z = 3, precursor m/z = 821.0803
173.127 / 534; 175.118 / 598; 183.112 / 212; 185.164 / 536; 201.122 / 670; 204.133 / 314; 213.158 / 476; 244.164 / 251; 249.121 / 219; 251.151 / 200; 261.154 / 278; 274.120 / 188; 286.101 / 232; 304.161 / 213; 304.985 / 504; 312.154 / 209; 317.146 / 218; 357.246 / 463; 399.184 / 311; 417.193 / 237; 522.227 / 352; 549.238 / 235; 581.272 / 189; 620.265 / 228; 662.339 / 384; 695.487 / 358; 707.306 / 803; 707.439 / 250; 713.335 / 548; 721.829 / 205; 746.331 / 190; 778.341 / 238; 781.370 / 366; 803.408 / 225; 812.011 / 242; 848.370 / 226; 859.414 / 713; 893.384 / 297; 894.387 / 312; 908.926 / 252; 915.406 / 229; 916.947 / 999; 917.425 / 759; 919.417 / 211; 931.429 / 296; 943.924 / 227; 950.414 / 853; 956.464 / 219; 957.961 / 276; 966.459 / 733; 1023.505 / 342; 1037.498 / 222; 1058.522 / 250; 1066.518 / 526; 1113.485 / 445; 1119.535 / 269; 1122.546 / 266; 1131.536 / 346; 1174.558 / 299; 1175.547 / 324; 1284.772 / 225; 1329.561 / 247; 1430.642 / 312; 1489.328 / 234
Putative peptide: LSESLVN(deam)GVASHFTQLDTNKDGK
Conf.: confident
Modified residues: deamidation on N7
Chemical formula: C105H169N29O39
Precursor mass error: +2.4 ppm
Explained intensity: 36%
Bonds covered: 12 of 22
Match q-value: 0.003
Observed mass: 2460.219 Da
Annotated peaks: 173.127 [a2], 183.112 [b2-H2O], 201.122 [b2], 204.133 [y2], 312.154 [b3-H2O], 399.184 [b4-H2O], 417.193 [b4], 662.339 [y6], 713.335 [b14-H2O 2+], 781.370 [y14 2+], 859.414 [y16 2+], 916.947 [y17 2+], 957.961 [y18-NH3 2+], 966.459 [y18 2+], 1058.522 [b11], 1066.518 [y20 2+], 1119.535 [y10], 1122.546 [y21-NH3 2+], 1174.558 [y22 2+]

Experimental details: Digestion enzyme: trypsin. Instrument: Q Exactive HF-X; fragmentation: HCD.